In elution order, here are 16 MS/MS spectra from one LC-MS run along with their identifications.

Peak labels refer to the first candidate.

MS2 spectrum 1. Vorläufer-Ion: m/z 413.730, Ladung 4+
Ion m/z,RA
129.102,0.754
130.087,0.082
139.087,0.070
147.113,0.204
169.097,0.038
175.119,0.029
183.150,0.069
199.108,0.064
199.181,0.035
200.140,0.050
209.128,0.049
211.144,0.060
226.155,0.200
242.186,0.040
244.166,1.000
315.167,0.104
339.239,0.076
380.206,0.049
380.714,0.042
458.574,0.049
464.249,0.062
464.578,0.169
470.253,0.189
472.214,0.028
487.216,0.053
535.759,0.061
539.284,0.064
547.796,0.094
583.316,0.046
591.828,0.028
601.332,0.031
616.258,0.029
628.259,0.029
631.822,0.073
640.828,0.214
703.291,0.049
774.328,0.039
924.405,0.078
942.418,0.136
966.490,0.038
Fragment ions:
* 244.166 = y2
* 129.102 = y1-H2O
* 147.113 = y1
* 226.155 = b2
* 470.253 = b14+++
* 315.167 = DAK internal
* 547.796 = b11++
* 130.087 = y1-NH3
* 339.239 = b3
* 183.150 = PL-CO internal
* 539.284 = b11-NH3++
* 535.759 = y11-H2O++
* 211.144 = PL internal
* 200.140 = AK internal
* 209.128 = b2-NH3
* 583.316 = b12++
* 242.186 = LK internal
* 169.097 = PA internal
Likeliest peptide: KPLKPAASEGDAKDPK (probable)
Formula: C72H122N20O24
Bonds covered: 6 of 15
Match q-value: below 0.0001
Observed mass: 1650.891 Da
Order taken from the database: K1-P2, K4-D11, K13-D14

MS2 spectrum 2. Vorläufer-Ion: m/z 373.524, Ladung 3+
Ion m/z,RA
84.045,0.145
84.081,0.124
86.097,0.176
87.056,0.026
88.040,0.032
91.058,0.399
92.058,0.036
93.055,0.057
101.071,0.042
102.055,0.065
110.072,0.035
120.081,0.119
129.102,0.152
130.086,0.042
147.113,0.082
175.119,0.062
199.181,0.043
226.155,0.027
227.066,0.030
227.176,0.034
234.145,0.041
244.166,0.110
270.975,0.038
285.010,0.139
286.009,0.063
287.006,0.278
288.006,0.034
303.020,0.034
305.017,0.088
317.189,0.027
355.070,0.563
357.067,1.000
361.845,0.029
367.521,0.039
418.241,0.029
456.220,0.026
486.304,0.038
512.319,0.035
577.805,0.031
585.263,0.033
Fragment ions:
* 129.102 = y1-H2O
* 84.045 = immonium Q-NH3
* 84.081 = immonium K-NH3
* 120.081 = immonium F
* 244.166 = y2
* 147.113 = y1
* 101.071 = a1
* 130.086 = y1-NH3
* 367.521 = precursor-H2O+++
* 486.304 = y4
* 88.040 = immonium D
* 227.066 = b2-NH3
* 317.189 = y5++
* 226.155 = y2-H2O
* 87.056 = immonium N
Likeliest peptide: QDNQFNKPK (probable)
Formula: C48H75N15O16
Bonds covered: 4 of 8
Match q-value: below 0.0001
Observed mass: 1117.550 Da
Order taken from the database: Q1-Q4, N6-K7

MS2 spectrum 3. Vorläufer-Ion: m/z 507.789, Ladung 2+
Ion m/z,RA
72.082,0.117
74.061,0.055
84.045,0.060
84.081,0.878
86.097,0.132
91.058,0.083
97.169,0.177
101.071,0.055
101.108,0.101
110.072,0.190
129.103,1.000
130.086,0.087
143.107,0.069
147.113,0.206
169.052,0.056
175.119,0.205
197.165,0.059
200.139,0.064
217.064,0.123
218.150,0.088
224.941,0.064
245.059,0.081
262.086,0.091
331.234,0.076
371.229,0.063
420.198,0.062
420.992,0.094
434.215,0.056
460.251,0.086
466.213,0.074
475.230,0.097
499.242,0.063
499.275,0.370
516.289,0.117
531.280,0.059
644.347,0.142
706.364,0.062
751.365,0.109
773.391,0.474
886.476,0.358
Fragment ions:
* 84.081 = immonium K-NH3
* 773.391 = y6
* 499.275 = precursor-NH3++
* 886.476 = y7
* 175.119 = y1
* 644.347 = y5
* 86.097 = immonium L/I
* 516.289 = y4
* 101.108 = a1
* 371.229 = b3
* 84.045 = immonium E-H2O
* 101.071 = immonium Q
Likeliest peptide: KLEQNINR (confident)
Formula: C42H75N15O14
Bonds covered: 5 of 7
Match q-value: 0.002
Observed mass: 1013.563 Da
Order taken from the database: N5-N7

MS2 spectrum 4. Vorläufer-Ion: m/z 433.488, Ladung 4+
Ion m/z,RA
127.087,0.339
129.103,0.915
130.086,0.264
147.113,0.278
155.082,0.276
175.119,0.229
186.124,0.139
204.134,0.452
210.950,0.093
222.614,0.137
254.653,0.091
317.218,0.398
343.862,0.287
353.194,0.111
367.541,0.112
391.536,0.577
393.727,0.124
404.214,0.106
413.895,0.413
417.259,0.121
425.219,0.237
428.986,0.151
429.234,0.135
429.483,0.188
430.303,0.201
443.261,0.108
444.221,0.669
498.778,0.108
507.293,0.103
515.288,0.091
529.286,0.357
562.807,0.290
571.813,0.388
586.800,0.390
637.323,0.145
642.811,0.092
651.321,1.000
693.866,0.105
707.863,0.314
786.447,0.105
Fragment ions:
* 651.321 = b5
* 129.103 = y1-H2O
* 391.536 = b9+++
* 204.134 = y2
* 317.218 = y3
* 586.800 = b9++
* 529.286 = b8++
* 127.087 = b2-NH3++
* 707.863 = b11++
* 147.113 = y1
* 130.086 = y1-NH3
* 430.303 = y4
* 429.483 = precursor-NH3++++ M+1
* 428.986 = precursor-H2O++++
* 186.124 = y2-H2O
* 429.234 = precursor-NH3++++
* 353.194 = b8+++
* 404.214 = b6++
* 642.811 = b10-NH3++
Likeliest peptide: IREHDRLHDEILGK (confident)
Formula: C74H123N25O23
Bonds covered: 8 of 13
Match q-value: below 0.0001
Observed mass: 1729.923 Da
Order taken from the database: I1-D5, L7-H8

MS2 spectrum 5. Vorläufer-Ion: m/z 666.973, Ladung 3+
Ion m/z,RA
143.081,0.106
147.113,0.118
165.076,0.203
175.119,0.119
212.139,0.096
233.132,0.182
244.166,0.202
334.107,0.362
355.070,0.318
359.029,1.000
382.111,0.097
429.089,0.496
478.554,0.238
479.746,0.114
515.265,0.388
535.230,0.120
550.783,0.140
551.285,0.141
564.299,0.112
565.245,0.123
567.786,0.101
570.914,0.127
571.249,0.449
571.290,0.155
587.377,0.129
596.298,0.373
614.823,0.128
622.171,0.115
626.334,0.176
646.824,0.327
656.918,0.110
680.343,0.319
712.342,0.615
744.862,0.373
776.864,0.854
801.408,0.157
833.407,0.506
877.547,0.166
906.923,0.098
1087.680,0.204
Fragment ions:
* 776.864 = y15++
* 712.342 = y14++
* 833.407 = y16++
* 744.862 = y15-CH4SO++
* 596.298 = y12++
* 334.107 = b3
* 646.824 = y13++
* 680.343 = y14-CH4SO++
* 801.408 = y16-CH4SO++
* 614.823 = y13-CH4SO++
* 175.119 = y1
* 564.299 = y12-CH4SO++
* 567.786 = y11++
* 906.923 = y17++
Likeliest peptide: GEM[Oxidation]IEMTGTM[Oxidation]SGGGSRPIR (probable)
Formula: C78H135N25O30S3
Bonds covered: 8 of 18
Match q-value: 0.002
Observed mass: 1997.897 Da
Order taken from the database: G1-E2, T9-I18

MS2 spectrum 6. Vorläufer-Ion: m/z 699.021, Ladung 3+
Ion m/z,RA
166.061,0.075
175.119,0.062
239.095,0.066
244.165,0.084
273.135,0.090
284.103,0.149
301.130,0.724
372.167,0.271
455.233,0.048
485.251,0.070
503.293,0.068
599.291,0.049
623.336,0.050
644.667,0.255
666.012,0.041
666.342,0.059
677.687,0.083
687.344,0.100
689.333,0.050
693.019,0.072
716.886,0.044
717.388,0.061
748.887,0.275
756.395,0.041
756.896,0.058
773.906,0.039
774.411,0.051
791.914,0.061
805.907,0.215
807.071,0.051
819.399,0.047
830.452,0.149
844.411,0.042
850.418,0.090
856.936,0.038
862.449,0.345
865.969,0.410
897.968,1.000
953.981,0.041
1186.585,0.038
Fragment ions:
* 897.968 = y16++
* 301.130 = b2
* 865.969 = y16-CH4SO++
* 862.449 = y15++
* 748.887 = y13++
* 372.167 = b3
* 644.667 = y17+++
* 805.907 = y14++
* 830.452 = y15-CH4SO++
* 273.135 = a2
* 677.687 = precursor-CH4SO+++
* 693.019 = precursor-H2O+++
* 485.251 = b4
* 503.293 = y4
* 175.119 = y1
* 717.388 = y13-CH4SO++ M+1
* 774.411 = y14-CH4SO++ M+1
* 599.291 = b5
* 455.233 = b8++
* 716.886 = y13-CH4SO++
* 773.906 = y14-CH4SO++
* 1186.585 = y10
Likeliest peptide: YHAINPGRPIPM[Oxidation]NDVTQR (probable)
Formula: C90H143N29O27S
Bonds covered: 8 of 17
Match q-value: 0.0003
Observed mass: 2094.041 Da
Order taken from the database: P6-R8, P9-D14, V15-Q17

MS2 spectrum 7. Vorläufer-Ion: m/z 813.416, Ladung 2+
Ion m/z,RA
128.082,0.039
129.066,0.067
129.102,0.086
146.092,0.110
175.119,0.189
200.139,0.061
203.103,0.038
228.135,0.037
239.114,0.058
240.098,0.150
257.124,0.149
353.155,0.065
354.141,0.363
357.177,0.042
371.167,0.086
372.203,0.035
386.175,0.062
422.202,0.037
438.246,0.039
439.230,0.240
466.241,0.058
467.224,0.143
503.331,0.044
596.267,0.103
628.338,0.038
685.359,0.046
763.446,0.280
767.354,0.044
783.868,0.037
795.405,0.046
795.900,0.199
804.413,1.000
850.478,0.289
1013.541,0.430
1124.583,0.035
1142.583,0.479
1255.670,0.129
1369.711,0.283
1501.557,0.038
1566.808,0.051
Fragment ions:
* 804.413 = precursor-H2O++
* 1142.583 = y9
* 1013.541 = y8
* 354.141 = b3-NH3
* 850.478 = y7
* 1369.711 = y11
* 763.446 = y6
* 175.119 = y1
* 240.098 = b2-NH3
* 257.124 = b2
* 467.224 = b4-NH3
* 1255.670 = y10
* 596.267 = b5-NH3
* 371.167 = b3
* 353.155 = b3-H2O
* 200.139 = NI-CO internal
* 466.241 = b4-H2O
* 239.114 = b2-H2O
* 685.359 = y11++
* 503.331 = y4
* 357.177 = NIE internal
* 628.338 = y10++
* 228.135 = NI internal
* 1124.583 = y9-H2O
Likeliest peptide: QQNIEYSPYSIKR (confident)
Formula: C72H112N20O23
Bonds covered: 8 of 12
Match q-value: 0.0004
Observed mass: 1624.817 Da
Order taken from the database: P8-Y9, S10-K12

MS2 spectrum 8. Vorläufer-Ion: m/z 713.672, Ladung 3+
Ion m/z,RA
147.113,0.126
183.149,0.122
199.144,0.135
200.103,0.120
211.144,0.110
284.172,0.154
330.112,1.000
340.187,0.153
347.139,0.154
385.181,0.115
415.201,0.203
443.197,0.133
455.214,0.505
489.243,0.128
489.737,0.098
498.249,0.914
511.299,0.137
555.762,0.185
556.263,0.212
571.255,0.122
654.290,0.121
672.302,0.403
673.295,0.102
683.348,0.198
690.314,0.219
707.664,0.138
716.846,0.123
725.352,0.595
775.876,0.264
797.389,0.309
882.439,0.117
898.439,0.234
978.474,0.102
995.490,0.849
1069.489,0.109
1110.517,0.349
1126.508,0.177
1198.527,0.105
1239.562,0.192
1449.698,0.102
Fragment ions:
* 330.112 = b3-NH3
* 498.249 = y9++
* 995.490 = y9
* 725.352 = y13++
* 455.214 = PLED internal
* 672.302 = b6-H2O
* 1110.517 = y10
* 797.389 = y7
* 775.876 = y14++
* 898.439 = y8
* 690.314 = b6
* 556.263 = y10++ M+1
* 683.348 = y6
* 1239.562 = y11
* 555.762 = y10++
* 1126.508 = b10-H2O
* 284.172 = y2
* 347.139 = b3
* 340.187 = PLE internal
* 707.664 = precursor-H2O+++
* 511.299 = y4
* 443.197 = b4-NH3
* 489.243 = y9-H2O++
* 147.113 = y1
* 716.846 = y13-NH3++
* 571.255 = b5-H2O
* 183.149 = PL-CO internal
* 200.103 = b2
* 882.439 = b8-H2O
* 211.144 = PL internal
* 1449.698 = y13
* 489.737 = y9-NH3++
Likeliest peptide: QAM[Oxidation]IETPLEDPTNGDQVHK (confident)
Formula: C89H143N25O34S
Bonds covered: 13 of 18
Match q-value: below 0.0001
Observed mass: 2137.994 Da
Order taken from the database: Q1-A2, I4-E5, P7-L8, G14-D15, Q16-V17

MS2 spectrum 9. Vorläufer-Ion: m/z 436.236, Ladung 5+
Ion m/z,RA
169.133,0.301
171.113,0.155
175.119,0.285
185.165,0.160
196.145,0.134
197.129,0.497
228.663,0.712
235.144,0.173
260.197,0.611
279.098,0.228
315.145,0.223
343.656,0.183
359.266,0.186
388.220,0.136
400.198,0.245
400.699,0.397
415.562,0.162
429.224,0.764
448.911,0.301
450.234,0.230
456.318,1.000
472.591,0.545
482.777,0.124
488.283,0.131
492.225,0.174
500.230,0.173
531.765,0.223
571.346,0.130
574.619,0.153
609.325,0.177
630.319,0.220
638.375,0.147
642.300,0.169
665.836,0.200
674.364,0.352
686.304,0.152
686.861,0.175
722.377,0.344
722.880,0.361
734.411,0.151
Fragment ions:
* 456.318 = y4
* 228.663 = y4++
* 260.197 = y2
* 722.880 = b14++ M+1
* 722.377 = b14++
* 630.319 = b12++
* 359.266 = y3
* 686.861 = b13++
* 642.300 = b6
* 574.619 = b16+++
* 734.411 = y6
* 571.346 = y5
Likeliest peptide: TAQHGFPHKPSALAYDPVLK (probable)
Formula: C101H153N27O27
Bonds covered: 8 of 19
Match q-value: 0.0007
Observed mass: 2176.144 Da
Order taken from the database: T1-F6, P7-A12, L19-K20

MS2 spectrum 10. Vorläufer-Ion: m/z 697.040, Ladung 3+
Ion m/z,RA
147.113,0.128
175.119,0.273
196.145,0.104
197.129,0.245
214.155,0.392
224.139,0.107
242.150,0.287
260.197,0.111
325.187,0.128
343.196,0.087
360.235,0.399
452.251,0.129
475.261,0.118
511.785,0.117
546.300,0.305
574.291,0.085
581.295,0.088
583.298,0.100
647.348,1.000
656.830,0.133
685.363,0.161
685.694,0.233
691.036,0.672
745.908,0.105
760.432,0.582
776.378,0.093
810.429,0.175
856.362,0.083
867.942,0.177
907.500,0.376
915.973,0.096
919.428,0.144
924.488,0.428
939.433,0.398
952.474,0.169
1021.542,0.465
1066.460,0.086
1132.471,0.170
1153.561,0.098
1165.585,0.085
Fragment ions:
* 647.348 = y6
* 691.036 = precursor-H2O+++
* 760.432 = y7
* 1021.542 = y9
* 924.488 = y16++
* 360.235 = y3
* 214.155 = a2
* 907.500 = y8
* 546.300 = y5
* 242.150 = b2
* 175.119 = y1
* 867.942 = y15++
* 810.429 = y14++
* 952.474 = b8-NH3
* 656.830 = b11-NH3++
* 452.251 = b4-H2O
* 475.261 = y4
* 224.139 = b2-H2O
* 745.908 = y13++
* 583.298 = b10-NH3++
* 915.973 = y16-NH3++
* 581.295 = b5-H2O
* 1165.585 = b10-NH3
Likeliest peptide: QLLDEKQNVNFLTADGKR (confident)
Formula: C90H149N27O30
Bonds covered: 12 of 17
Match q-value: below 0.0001
Observed mass: 2088.098 Da
Order taken from the database: Q1-L2, K6-V9, G16-K17

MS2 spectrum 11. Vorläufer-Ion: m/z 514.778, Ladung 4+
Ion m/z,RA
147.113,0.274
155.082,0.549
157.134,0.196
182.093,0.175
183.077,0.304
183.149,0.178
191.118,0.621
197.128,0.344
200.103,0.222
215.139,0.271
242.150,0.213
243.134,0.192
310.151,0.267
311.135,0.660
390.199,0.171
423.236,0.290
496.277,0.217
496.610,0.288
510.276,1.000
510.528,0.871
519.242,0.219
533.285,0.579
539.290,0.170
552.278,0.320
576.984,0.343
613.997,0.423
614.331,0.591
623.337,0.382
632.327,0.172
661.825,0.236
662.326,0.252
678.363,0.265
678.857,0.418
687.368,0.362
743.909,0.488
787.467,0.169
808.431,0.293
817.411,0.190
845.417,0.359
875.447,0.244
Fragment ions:
* 510.276 = precursor-H2O++++
* 510.528 = precursor-NH3++++
* 311.135 = b3-NH3
* 614.331 = y10-H2O++
* 743.909 = y12++
* 678.857 = y11-NH3++
* 623.337 = y10++
* 687.368 = y11++
* 576.984 = y14+++
* 552.278 = b5-H2O
* 183.077 = b2-NH3
* 808.431 = y13++
* 423.236 = b4-H2O
* 496.610 = y12+++ M+1
* 147.113 = y1
* 215.139 = LE-CO internal
* 310.151 = b3-H2O
* 678.363 = y11-H2O++
* 875.447 = y7
* 200.103 = b2
* 519.242 = y4
* 496.277 = y12+++
* 242.150 = QL internal
* 243.134 = LE internal
* 182.093 = b2-H2O
* 632.327 = y5
* 390.199 = y3
* 539.290 = y13+++
Likeliest peptide: QAQLELQEKIDKLENEK (confident)
Formula: C88H150N24O32
Bonds covered: 11 of 16
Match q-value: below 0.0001
Observed mass: 2055.083 Da
Order taken from the database: Q1-A2, E8-I10, D11-K12, N15-E16

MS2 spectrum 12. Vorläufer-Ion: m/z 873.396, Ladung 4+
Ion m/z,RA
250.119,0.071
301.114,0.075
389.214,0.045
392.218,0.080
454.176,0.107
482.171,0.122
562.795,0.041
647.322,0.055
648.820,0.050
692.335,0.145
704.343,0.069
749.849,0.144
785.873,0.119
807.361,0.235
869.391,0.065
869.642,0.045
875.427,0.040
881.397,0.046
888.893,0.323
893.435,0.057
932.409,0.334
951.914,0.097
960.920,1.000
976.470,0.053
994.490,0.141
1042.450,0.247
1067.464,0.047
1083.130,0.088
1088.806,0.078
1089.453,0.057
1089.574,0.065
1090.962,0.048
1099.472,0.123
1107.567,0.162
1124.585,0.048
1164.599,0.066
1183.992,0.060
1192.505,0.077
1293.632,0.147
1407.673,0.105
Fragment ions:
* 960.920 = y17++
* 932.409 = y16++
* 888.893 = y15++
* 1042.450 = y18++
* 807.361 = y14++
* 1107.567 = b10
* 1293.632 = b12
* 692.335 = y12++
* 749.849 = y13++
* 994.490 = b9
* 1099.472 = y19++
* 785.873 = b14++
* 1407.673 = b13
* 951.914 = y17-H2O++
* 1088.806 = y29+++
* 1192.505 = y21++
* 301.114 = GEN internal
* 704.343 = b13++
* 1164.599 = b11
* 1183.992 = b22++
* 1089.453 = b20-NH3++
* 893.435 = b8
* 647.322 = b12++
* 976.470 = b9-H2O
* 648.820 = y11++
* 1090.962 = y19-NH3++
* 1124.585 = y9
* 389.214 = y3
* 562.795 = y9++
* 875.427 = b8-H2O
Likeliest peptide: LLGDIHDETLGENYGSYDDSGDIHRAEENQK (confident)
Formula: C146H220N42O58
Bonds covered: 16 of 30
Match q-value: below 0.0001
Observed mass: 3489.555 Da
Order taken from the database: G3-E8, G21-D22, I23-E28, N29-K31

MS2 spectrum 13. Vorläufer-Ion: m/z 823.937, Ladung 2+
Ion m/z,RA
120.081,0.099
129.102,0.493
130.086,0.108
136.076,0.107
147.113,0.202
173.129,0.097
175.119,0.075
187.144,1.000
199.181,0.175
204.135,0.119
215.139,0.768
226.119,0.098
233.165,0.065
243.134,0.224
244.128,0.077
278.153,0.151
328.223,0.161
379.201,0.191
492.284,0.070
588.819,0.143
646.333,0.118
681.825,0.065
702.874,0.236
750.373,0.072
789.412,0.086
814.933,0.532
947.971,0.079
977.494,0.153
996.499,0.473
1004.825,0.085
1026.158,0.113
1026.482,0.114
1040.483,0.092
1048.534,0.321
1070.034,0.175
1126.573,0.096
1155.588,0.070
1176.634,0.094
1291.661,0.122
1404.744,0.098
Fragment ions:
* 215.139 = a2
* 814.933 = precursor-H2O++
* 129.102 = y1-H2O
* 1048.534 = y9
* 702.874 = y12++
* 243.134 = b2
* 147.113 = y1
* 379.201 = y3
* 328.223 = a3
* 977.494 = y8
* 278.153 = y2
* 588.819 = y10++
* 1291.661 = y11
* 646.333 = y11++
* 130.086 = y1-NH3
* 1404.744 = y12
* 1176.634 = y10
* 244.128 = DK internal
* 750.373 = y6
* 1155.588 = b10
* 492.284 = y4
Likeliest peptide: EILDKANLEEITMK (confident)
Formula: C71H123N17O25S
Bonds covered: 10 of 13
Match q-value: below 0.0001
Observed mass: 1645.859 Da
Order taken from the database: E1-I2, N7-L8

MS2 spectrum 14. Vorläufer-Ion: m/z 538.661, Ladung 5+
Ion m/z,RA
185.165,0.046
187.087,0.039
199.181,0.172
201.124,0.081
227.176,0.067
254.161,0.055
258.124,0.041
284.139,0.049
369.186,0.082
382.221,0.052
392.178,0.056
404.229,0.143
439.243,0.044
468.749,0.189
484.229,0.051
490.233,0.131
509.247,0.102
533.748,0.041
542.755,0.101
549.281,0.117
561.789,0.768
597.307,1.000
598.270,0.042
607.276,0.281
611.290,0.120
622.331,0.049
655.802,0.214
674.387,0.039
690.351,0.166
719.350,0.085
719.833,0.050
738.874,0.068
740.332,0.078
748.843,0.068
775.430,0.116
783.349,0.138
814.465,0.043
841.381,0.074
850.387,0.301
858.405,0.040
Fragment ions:
* 597.307 = y9++
* 561.789 = y8++
* 607.276 = b12++
* 655.802 = b13++
* 468.749 = y7++
* 690.351 = y10++
* 404.229 = y6++
* 611.290 = b7
* 542.755 = b11++
* 740.332 = b8
* 841.381 = b9
* 748.843 = b14++
* 738.874 = y11++
* 254.161 = b2
* 382.221 = b4
* 284.139 = PW internal
* 439.243 = b5
* 598.270 = b12-H2O++
* 258.124 = WA internal
* 533.748 = b11-H2O++
Likeliest peptide: RPGAGGDETKDEPWAWESREFLR (confident)
Formula: C118H173N35O38
Bonds covered: 13 of 22
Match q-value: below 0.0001
Observed mass: 2688.269 Da
Order taken from the database: R1-P2, G3-A4, G6-D7, K10-D11, S18-R23

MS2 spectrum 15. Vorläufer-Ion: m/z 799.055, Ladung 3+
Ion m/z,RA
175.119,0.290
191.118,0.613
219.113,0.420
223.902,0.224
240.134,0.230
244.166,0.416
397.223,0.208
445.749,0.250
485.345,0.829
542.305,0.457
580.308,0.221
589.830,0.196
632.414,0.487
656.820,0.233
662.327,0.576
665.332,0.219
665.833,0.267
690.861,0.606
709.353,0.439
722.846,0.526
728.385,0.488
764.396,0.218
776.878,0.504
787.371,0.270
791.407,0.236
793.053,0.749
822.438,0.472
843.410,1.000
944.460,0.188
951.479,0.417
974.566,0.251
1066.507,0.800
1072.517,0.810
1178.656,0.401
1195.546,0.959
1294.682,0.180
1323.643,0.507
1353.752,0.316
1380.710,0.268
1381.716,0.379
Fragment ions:
* 843.410 = b7
* 1195.546 = y9
* 1072.517 = b9
* 1066.507 = y8
* 793.053 = precursor-H2O+++
* 662.327 = y10++
* 722.846 = b12++
* 1323.643 = y10
* 776.878 = y12++
* 728.385 = b6
* 822.438 = y6
* 542.305 = b5
* 709.353 = y5
* 951.479 = y7
* 175.119 = y1
* 787.371 = b13++
* 665.833 = b11++ M+1
* 656.820 = b11-NH3++
* 580.308 = y4
* 665.332 = b11++
* 944.460 = b8
Likeliest peptide: RGTNLWDTQKEDEIEEYLR (confident)
Formula: C103H159N29O37
Bonds covered: 12 of 18
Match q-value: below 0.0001
Observed mass: 2394.143 Da
Order taken from the database: R1-L5, E16-L18

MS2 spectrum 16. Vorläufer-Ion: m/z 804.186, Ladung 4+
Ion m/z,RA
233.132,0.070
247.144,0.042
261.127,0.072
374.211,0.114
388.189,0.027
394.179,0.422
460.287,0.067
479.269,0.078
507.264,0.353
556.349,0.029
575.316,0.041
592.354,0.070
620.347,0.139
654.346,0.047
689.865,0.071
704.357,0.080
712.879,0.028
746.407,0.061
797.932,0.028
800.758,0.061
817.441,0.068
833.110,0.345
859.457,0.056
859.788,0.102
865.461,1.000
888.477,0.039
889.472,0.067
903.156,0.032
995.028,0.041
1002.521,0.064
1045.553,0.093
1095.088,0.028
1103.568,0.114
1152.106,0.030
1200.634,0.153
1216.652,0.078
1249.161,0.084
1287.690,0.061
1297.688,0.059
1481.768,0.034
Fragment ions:
* 865.461 = y25+++
* 394.179 = b3
* 507.264 = b4
* 833.110 = y24+++
* 1200.634 = y23++
* 620.347 = b5
* 374.211 = M[Oxidation]II internal
* 1103.568 = y10
* 1045.553 = y20++
* 1249.161 = y24++
* 704.357 = y6
* 479.269 = a4
* 1216.652 = y11
* 261.127 = M[Oxidation]I internal
* 233.132 = M[Oxidation]I-CO internal
* 592.354 = a5
* 817.441 = y7
* 460.287 = y4
* 1002.521 = y9
* 1287.690 = y12
* 800.758 = y23+++
* 1297.688 = y25++
* 247.144 = b2
* 575.316 = y5
* 995.028 = y19++
* 888.477 = y8
* 1481.768 = y14
* 903.156 = y26+++
* 1152.106 = y22++
* 556.349 = b5-CH4SO
* 712.879 = y13++
* 797.932 = y15++
* 1095.088 = y21++
Likeliest peptide: FVM[Oxidation]IIPPPNVTGSLHLGHALTNAIEDAITR (confident)
Formula: C144H233N39O42S
Bonds covered: 22 of 29
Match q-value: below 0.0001
Observed mass: 3212.715 Da
Order taken from the database: F1-V2, G12-H15, A27-R30

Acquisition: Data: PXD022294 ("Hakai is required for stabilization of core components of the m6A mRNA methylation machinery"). organism=Drosophila melanogaster. Conditions of this sample: strain: S2R+; material: cells; genotype: control knockdown (lacZ dsRNA). Digestion of the proteins employed trypsin. Instrument: Q Exactive Plus (fragmentation by HCD).